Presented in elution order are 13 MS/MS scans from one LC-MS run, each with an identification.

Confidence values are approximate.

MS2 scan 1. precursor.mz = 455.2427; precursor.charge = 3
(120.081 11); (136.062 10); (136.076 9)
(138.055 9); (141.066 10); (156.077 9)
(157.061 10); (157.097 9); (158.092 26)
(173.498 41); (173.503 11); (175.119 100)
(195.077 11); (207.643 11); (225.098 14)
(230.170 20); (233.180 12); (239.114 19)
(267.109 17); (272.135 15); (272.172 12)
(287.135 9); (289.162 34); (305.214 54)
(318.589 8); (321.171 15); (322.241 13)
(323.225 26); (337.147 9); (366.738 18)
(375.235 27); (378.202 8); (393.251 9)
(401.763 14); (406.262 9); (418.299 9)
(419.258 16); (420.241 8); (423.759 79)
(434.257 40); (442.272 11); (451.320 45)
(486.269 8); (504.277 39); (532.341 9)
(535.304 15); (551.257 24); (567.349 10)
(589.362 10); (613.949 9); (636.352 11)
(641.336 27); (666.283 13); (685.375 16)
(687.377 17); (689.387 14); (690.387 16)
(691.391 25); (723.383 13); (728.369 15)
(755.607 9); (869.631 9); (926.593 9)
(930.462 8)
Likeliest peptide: [TMTpro]-ETTSHETVR
Est. probability: 0.99
Other possibilities: -
PTMs: a TMTpro tag on the N-terminus; Calculated mass: 1362.7064 Da; Protein: Reticulon-3 (Rtn3, Q6RJR6)
Labelled peaks:
175.12 → y1
305.21 → tag ion
434.26 → b1
504.28 → y4
375.24 → y3
641.34 → y5
158.09 → y1-NH3
535.30 → b2
321.17 → y5++
728.37 → y6
723.38 → b4
636.35 → b3
406.26 → a1
930.46 → y8
486.27 → y4-H2O

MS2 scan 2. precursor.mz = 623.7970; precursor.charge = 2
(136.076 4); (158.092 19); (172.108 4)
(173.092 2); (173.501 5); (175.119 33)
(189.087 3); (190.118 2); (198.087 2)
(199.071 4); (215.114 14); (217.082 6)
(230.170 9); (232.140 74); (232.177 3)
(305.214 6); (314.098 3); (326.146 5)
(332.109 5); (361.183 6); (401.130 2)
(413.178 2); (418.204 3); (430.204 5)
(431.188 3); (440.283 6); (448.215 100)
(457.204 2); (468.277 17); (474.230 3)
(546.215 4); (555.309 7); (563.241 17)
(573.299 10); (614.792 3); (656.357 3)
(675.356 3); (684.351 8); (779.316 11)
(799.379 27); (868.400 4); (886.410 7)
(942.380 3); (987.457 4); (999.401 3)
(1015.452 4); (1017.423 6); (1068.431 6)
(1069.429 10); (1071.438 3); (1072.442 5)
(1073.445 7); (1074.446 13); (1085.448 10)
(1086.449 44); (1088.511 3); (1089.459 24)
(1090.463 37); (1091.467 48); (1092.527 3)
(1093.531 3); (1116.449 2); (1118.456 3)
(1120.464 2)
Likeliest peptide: [TMTpro]-YSEDSEGR
Est. probability: 0.99
Other possibilities: -
PTMs: a TMTpro tag on the N-terminus; Calculated mass: 1245.5798 Da; Protein: Inward rectifier potassium channel 16 (Kcnj16, P52191)
Labelled peaks:
448.22 → y4
232.14 → y2
175.12 → y1
799.38 → b4
158.09 → y1-NH3
563.24 → y5
468.28 → b1
215.11 → y2-NH3
779.32 → y7
684.35 → b3
555.31 → b2
886.41 → b5
305.21 → tag ion
361.18 → y3
440.28 → a1
217.08 → int. SE
332.11 → int. SED
430.20 → y4-H2O
1015.45 → b6
868.40 → b5-H2O
987.46 → a6
546.22 → y5-NH3
136.08 → imm(Y)
199.07 → int. SE-H2O
314.10 → int. SED-H2O
614.79 → parent-H2O++
431.19 → y4-NH3
656.36 → a3
189.09 → int. SE-CO

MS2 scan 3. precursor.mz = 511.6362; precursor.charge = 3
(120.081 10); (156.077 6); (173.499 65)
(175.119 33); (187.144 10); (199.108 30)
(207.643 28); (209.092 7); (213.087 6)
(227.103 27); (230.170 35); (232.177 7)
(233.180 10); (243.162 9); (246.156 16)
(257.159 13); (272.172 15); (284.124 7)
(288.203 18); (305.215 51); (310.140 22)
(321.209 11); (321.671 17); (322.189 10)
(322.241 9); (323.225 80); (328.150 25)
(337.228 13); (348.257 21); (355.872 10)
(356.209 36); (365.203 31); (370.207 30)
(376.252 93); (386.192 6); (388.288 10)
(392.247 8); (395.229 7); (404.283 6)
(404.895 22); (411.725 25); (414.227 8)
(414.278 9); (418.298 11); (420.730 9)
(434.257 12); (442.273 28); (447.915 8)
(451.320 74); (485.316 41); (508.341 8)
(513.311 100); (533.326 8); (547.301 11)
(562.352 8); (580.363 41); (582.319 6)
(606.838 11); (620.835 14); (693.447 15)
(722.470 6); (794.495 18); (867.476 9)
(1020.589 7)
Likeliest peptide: [TMTpro]-AHPETLEK[TMTpro]
Est. probability: 0.99
Other possibilities: -
PTMs: a TMTpro tag on the N-terminus and a TMTpro tag on K8; Calculated mass: 1531.8855 Da; Protein: Myoglobin (Mb, Q9QZ76)
Labelled peaks:
513.31 → b2
376.25 → b1
451.32 → y1
305.22 → tag ion
580.36 → y2
485.32 → a2
370.21 → b4++
411.73 → b5-H2O++
328.15 → int. PET
310.14 → int. PET-H2O
348.26 → a1
794.50 → y4
693.45 → y3
257.16 → b2++
420.73 → b5++
562.35 → y2-H2O
1020.59 → y6

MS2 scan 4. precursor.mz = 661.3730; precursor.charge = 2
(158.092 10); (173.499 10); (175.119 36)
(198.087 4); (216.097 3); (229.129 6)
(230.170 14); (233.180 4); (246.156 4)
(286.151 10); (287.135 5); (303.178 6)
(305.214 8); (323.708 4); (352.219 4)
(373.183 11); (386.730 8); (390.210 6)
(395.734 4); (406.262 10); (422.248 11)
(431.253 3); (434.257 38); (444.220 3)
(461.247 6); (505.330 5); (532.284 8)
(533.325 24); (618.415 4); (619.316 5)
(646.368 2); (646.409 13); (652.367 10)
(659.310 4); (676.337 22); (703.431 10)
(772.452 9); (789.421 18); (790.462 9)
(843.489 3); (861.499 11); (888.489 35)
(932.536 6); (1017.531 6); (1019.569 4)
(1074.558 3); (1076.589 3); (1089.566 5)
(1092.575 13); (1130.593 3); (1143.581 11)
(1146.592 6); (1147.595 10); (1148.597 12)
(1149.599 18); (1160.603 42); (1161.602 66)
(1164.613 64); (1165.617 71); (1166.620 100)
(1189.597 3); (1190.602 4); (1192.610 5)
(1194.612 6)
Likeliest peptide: [TMTpro]-EVLGSAASGAR
Est. probability: 0.99
Other possibilities: -
PTMs: a TMTpro tag on the N-terminus; Calculated mass: 1320.7322 Da; Protein: Calcium-dependent secretion activator 1 (Cadps, Q62717)
Labelled peaks:
434.26 → b1
175.12 → y1
888.49 → y10
533.33 → b2
676.34 → y8
789.42 → y9
646.41 → b3
373.18 → y4-NH3
861.50 → b6
406.26 → a1
158.09 → y1-NH3
652.37 → parent-H2O++
286.15 → y3-NH3
703.43 → b4
790.46 → b5
772.45 → b5-H2O
532.28 → y6
305.21 → tag ion
303.18 → y3
229.13 → y2-NH3
390.21 → y4
461.25 → y5
932.54 → b7
619.32 → y7
505.33 → a2
287.14 → int. GSAA
659.31 → y8-NH3
618.42 → a3
198.09 → int. GSA-H2O
246.16 → y2
1019.57 → b8
444.22 → y5-NH3
843.49 → b6-H2O
216.10 → int. GSA
1076.59 → b9

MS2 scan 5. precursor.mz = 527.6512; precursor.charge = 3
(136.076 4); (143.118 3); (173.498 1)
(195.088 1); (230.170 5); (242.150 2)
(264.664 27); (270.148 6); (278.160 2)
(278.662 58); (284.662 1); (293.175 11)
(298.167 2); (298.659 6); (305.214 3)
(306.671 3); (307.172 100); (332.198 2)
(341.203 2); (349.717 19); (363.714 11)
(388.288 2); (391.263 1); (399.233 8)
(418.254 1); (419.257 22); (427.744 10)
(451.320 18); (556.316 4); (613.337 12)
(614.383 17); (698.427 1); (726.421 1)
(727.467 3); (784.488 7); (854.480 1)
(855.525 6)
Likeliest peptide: [TMTpro]-NHGIAGLYK[TMTpro]
Est. probability: 0.99
Other possibilities: -
PTMs: a TMTpro tag on the N-terminus and a TMTpro tag on K9; Calculated mass: 1579.9332 Da; Protein: Mitochondrial glutamate carrier 1 (Slc25a22, A0A0G2K5L2)
Labelled peaks:
307.17 → b3++
278.66 → b2++
419.26 → b1
451.32 → y1
614.38 → y2
613.34 → b3
363.71 → b4++
427.74 → b6++
399.23 → b5++
784.49 → y4
298.66 → b3-NH3++
855.53 → y5
270.15 → b2-NH3++
556.32 → b2
136.08 → imm(Y)
305.21 → tag ion
727.47 → y3
298.17 → b3-H2O++
242.15 → int. GIA
854.48 → b6
391.26 → a1
698.43 → a4
726.42 → b4
195.09 → int. HG

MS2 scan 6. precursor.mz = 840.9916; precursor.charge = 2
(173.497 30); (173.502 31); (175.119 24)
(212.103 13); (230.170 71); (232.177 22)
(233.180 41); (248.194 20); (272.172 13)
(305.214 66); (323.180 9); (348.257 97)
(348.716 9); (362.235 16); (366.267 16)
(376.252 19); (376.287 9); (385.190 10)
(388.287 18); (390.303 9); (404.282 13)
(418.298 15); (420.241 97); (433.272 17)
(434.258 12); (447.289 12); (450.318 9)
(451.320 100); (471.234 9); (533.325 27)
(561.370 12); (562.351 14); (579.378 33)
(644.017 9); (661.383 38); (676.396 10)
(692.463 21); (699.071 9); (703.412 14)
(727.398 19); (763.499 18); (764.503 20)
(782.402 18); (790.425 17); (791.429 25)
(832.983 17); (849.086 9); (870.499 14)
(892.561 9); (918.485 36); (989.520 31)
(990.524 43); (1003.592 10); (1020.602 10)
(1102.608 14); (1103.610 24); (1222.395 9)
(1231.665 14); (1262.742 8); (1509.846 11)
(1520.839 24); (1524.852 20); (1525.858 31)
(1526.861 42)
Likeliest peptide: [TMTpro]-DIQEQALQK[TMTpro]
Est. probability: 0.99
Other possibilities: -
PTMs: a TMTpro tag on the N-terminus and a TMTpro tag on K9; Calculated mass: 1679.9703 Da; Protein: Histone acetyltransferase KAT6A (Kat6a, Q5TKR9)
Labelled peaks:
451.32 → y1
420.24 → b1
305.21 → tag ion
661.38 → b3
918.49 → b5
579.38 → y2
989.52 → b6
533.33 → b2
692.46 → y3
763.50 → y4
790.43 → b4
1102.61 → b7
562.35 → y2-NH3
561.37 → y2-H2O
1020.60 → y6

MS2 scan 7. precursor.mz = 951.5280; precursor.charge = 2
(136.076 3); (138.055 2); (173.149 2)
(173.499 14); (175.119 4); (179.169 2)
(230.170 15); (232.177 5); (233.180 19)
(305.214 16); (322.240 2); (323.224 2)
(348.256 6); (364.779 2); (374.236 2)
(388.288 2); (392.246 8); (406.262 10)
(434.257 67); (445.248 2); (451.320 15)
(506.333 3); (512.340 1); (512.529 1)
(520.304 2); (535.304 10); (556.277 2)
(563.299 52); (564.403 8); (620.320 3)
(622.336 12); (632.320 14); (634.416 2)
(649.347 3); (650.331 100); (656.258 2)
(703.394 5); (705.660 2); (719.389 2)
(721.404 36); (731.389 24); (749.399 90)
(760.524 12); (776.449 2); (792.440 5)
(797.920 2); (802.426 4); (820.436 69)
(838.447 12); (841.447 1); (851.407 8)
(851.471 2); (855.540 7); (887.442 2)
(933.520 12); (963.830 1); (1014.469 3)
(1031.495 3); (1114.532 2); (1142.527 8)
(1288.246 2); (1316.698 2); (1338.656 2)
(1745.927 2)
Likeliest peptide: [TMTpro]-SQESDYQPVIK[TMTpro]
Est. probability: 0.90
Other possibilities: -
PTMs: a TMTpro tag on the N-terminus and a TMTpro tag on K11; Calculated mass: 1901.0391 Da; Protein: Intraflagellar transport 74 homolog (Chlamydomonas) (Ift74, F7FIM8)
Labelled peaks:
305.21 → tag ion
451.32 → y1
632.32 → b3-NH3
760.52 → y4
851.41 → b5
1142.53 → b7
392.25 → b1
564.40 → y2
1014.47 → b6
136.08 → imm(Y)
649.35 → b3
520.30 → b2
1114.53 → a7
1338.66 → b9

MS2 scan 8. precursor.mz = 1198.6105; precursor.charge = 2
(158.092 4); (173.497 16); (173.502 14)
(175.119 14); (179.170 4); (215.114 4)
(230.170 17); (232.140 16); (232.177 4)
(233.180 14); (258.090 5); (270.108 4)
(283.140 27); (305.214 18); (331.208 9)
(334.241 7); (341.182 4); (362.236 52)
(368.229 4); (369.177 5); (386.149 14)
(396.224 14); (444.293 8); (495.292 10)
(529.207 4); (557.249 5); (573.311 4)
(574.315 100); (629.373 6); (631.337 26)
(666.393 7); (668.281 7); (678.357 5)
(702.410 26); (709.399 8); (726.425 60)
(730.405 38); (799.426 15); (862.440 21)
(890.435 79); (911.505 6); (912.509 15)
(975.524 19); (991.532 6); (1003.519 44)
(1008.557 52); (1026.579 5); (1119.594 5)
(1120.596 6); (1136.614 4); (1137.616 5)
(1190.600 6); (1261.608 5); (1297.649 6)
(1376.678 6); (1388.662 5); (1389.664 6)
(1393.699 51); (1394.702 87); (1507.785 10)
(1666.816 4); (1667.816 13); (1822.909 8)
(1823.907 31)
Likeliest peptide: [TMTpro]-GPDGVC[Carbamidomethyl]IPC[Carbamidomethyl]QPGQPGQLVGR
Est. probability: 0.99
Other possibilities: -
PTMs: a TMTpro tag on the N-terminus, carbamidomethylation on C6 and carbamidomethylation on C9; Calculated mass: 2395.2061 Da; Protein: Arachidonate--CoA ligase (Slc27a4, A6JTS4)
Labelled peaks:
574.32 → b3
890.44 → b6
726.43 → y7
362.24 → b1
1008.56 → y10
1393.70 → y13
1003.52 → b7
730.41 → b5
283.14 → int. QPG
702.41 → a5
631.34 → b4
862.44 → a6
975.52 → a7
305.21 → tag ion
232.14 → y2
396.22 → int. PGQL
386.15 → int. PC[Carbamidomethyl]Q
175.12 → y1
495.29 → int. PGQLV
331.21 → y3
709.40 → y7-NH3
444.29 → y4
1822.91 → y17
668.28 → int. PC[Carbamidomethyl]QPGQ
334.24 → a1
1389.66 → b10 M+1
1120.60 → y11-NH3 M+1
991.53 → y10-NH3
629.37 → y6
911.51 → y9
1376.68 → y13-NH3
369.18 → int. PDGV
1119.59 → y11-NH3
1137.62 → y11 M+1
258.09 → int. PC[Carbamidomethyl]
1388.66 → b10
1136.61 → y11
529.21 → int. PDGVC[Carbamidomethyl]
1666.82 → y15
158.09 → y1-NH3
215.11 → y2-NH3
270.11 → int. PDG

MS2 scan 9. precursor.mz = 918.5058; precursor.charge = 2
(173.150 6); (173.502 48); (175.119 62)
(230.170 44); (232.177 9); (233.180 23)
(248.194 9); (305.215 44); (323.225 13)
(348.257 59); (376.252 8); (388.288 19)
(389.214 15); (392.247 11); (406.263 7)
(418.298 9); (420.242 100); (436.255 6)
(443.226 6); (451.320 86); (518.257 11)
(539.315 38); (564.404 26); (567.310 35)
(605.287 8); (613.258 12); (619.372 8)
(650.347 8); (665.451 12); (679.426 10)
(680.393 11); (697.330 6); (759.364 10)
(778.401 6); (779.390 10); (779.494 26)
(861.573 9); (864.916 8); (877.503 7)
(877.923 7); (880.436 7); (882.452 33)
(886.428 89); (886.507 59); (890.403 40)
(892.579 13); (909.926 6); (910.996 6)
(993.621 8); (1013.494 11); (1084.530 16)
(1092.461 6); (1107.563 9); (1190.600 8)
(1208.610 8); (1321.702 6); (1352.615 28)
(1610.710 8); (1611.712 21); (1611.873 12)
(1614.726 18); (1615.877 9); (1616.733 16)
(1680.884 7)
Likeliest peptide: [TMTpro]-DFM[Oxidation]ETLNTLK[TMTpro]
Est. probability: 0.99
Other possibilities: -
PTMs: a TMTpro tag on the N-terminus, oxidation on M3 and a TMTpro tag on K10; Calculated mass: 1834.9996 Da
Labelled peaks:
420.24 → b1
451.32 → y1
886.51 → parent-CH4SO++
305.22 → tag ion
539.32 → a2
567.31 → b2
779.49 → y4
564.40 → y2
892.58 → y5
665.45 → y3
392.25 → a1
779.39 → b4-CH4SO
1107.56 → b7-CH4SO
1208.61 → b8-CH4SO
993.62 → y6
650.35 → b3-CH4SO
880.44 → b5-CH4SO
1321.70 → b9-CH4SO

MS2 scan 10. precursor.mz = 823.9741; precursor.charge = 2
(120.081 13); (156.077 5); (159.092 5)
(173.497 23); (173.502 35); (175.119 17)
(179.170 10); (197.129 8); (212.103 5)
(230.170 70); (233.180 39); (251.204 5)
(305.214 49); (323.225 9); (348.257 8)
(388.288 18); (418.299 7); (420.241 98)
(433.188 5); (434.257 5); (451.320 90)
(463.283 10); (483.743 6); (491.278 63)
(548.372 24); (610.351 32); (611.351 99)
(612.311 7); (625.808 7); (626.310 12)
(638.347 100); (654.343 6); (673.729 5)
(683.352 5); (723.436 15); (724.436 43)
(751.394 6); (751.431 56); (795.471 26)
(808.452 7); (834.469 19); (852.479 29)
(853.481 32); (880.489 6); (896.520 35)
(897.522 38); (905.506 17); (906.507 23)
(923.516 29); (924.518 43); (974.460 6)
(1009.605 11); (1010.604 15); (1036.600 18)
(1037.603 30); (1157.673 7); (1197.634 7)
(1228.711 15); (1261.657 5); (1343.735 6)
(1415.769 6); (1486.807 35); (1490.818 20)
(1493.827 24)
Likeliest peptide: [TMTpro]-DAFITAIC[Carbamidomethyl]K[TMTpro]
Est. probability: 0.99
Other possibilities: -
PTMs: a TMTpro tag on the N-terminus, carbamidomethylation on C8 and a TMTpro tag on K9; Calculated mass: 1645.9359 Da
Labelled peaks:
638.35 → b3
611.35 → y2
420.24 → b1
451.32 → y1
491.28 → b2
751.43 → b4
305.21 → tag ion
724.44 → y3
897.52 → y5 M+1
896.52 → y5
610.35 → a3
853.48 → b5 M+1
923.52 → b6
852.48 → b5
795.47 → y4
834.47 → b5-H2O
1036.60 → b7
905.51 → b6-H2O
723.44 → a4
120.08 → imm(F)
1009.61 → y6
463.28 → a2

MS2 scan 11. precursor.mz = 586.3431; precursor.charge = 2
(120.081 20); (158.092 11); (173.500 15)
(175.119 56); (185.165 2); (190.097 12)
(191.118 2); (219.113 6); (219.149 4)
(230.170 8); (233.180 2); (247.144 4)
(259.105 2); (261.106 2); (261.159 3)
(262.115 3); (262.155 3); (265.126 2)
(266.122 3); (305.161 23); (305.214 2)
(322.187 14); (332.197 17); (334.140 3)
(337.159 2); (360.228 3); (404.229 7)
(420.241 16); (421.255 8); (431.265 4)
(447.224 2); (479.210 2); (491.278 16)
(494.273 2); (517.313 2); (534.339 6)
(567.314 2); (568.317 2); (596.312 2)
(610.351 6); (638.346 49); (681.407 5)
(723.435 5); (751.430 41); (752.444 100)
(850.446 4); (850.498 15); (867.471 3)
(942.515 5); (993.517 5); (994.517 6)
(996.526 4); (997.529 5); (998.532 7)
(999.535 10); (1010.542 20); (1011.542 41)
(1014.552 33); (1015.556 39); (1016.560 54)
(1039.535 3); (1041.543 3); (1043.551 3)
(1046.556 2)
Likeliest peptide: [TMTpro]-DAFLVFR
Est. probability: 0.99
Other possibilities: -
PTMs: a TMTpro tag on the N-terminus; Calculated mass: 1170.6722 Da
Labelled peaks:
752.44 → y6
175.12 → y1
638.35 → b3
751.43 → b4
305.16 → y2-NH3
120.08 → imm(F)
332.20 → int. AFL
491.28 → b2
420.24 → b1
850.50 → b5
322.19 → y2
158.09 → y1-NH3
421.26 → y3
404.23 → y3-NH3
534.34 → y4
610.35 → a3
219.11 → int. AF
723.44 → a4
681.41 → y5
431.27 → int. AFLV
219.15 → int. VF-CO
247.14 → int. VF
261.16 → int. FL
360.23 → int. FLV
191.12 → int. AF-CO
517.31 → y4-NH3
305.21 → tag ion

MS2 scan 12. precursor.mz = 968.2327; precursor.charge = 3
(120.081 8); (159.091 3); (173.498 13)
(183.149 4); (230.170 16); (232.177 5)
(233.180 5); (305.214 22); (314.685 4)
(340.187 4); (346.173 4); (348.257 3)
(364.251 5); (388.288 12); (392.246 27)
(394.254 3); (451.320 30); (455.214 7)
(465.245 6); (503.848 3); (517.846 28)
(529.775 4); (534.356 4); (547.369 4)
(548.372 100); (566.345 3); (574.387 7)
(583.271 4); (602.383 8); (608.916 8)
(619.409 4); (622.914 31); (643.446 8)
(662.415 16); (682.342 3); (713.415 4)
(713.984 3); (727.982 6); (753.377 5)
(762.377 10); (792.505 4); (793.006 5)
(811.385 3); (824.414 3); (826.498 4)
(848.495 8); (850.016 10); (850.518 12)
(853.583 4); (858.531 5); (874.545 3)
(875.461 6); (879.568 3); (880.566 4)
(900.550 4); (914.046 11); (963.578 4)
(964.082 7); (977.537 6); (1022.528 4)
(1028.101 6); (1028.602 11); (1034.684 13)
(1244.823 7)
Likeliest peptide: [TMTpro]-SPLK[TMTpro]PLPLEDQVEWNPK[TMTpro]
Est. probability: 0.99
Other possibilities: -
PTMs: a TMTpro tag on the N-terminus, a TMTpro tag on K4 and a TMTpro tag on K17; Calculated mass: 2901.6786 Da; Protein: Lysophosphatidic acid phosphatase type 6 (Acp6, F6Q1U6)
Labelled peaks:
548.37 → y2
622.91 → b6++
451.32 → y1
517.85 → b4++
392.25 → b1
305.21 → tag ion
662.42 → y3
1034.68 → b4
850.52 → b10++ M+1
1028.60 → b13++ M+1
914.05 → b11++
850.02 → b10++
643.45 → int. PLK[TMTpro]
602.38 → b3
848.50 → y4
455.21 → int. PLED
574.39 → a3
964.08 → b12++ M+1
1244.82 → b6
1028.10 → b13++
727.98 → b8++
977.54 → y5
364.25 → a1
793.01 → b9++ M+1
792.51 → b9++
340.19 → int. PLE
583.27 → int. PLEDQ
963.58 → b12++
853.58 → int. PLK[TMTpro]PL
682.34 → int. PLEDQV
159.09 → imm(W)

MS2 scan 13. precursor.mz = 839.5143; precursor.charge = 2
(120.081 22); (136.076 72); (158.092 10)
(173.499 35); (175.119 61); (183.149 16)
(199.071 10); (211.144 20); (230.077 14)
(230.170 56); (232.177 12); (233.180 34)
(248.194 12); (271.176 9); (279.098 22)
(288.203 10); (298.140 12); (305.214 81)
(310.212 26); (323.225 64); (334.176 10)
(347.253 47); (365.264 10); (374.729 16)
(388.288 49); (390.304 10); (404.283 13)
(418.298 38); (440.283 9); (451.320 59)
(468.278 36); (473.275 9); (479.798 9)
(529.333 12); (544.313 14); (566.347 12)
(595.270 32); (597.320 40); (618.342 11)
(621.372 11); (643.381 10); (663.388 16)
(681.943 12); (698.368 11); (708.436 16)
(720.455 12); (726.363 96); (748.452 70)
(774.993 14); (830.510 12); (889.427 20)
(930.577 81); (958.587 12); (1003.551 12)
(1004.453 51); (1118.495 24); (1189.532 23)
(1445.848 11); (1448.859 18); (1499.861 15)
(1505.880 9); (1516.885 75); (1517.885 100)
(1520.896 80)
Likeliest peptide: [Acetyl]-SSVK[TMTpro]PLVYAVIR
Est. probability: 0.99
Other possibilities: -
PTMs: acetylation on the N-terminus and a TMTpro tag on K4; Calculated mass: 1677.0150 Da; Protein: Small glutamine-rich tetratricopeptide repeat-containing protein beta (Sgtb, Q80W98)
Labelled peaks:
305.21 → tag ion
930.58 → y8
136.08 → imm(Y)
748.45 → b4
175.12 → y1
310.21 → int. PLV
544.31 → int. PLVYA
774.99 → y11++
529.33 → b7++
681.94 → y9++
830.51 → parent-H2O++
298.14 → b3-H2O
720.46 → a4
958.59 → b6
621.37 → y5
158.09 → y1-NH3
334.18 → int. VYA
199.07 → b2-H2O
288.20 → y2
643.38 → int. PLVYAV
271.18 → y2-NH3
473.28 → int. PLVY
479.80 → b6++

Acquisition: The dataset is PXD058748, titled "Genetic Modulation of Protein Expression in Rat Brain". The sample comes from Rattus norvegicus. Recorded for this sample: material: whole brain. Digested with trypsin. For these measurements the instrument was Orbitrap Fusion and fragmentation was done by HCD.